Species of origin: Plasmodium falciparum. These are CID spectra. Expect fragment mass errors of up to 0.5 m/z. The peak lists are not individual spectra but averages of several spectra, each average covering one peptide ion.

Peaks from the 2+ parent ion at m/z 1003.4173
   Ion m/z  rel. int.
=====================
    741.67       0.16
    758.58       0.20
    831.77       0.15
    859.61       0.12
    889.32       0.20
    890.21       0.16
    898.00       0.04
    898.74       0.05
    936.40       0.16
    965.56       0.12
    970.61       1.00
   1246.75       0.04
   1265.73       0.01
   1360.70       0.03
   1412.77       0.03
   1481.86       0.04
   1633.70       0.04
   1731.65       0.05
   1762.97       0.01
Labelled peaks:
758.58 y6
859.61 y7
1246.75 y10
1360.70 y11
889.32 b7
1731.65 b14
970.61 y8-H2O
898.00 y15-H3PO4^2+
1633.70 b14-H3PO4
Peptide call: [Acetyl]-ADYS[Phospho]SNEEETPKEEKK
Match confidence: 0.40
Alternatives: [Acetyl]-ADYSS[Phospho]NEEETPKEEKK, 0.35; [Acetyl]-ADYSSNEEET[Phospho]PKEEKK, 0.10; [Acetyl]-ADY[Phospho]SSNEEETPKEEKK, 0.05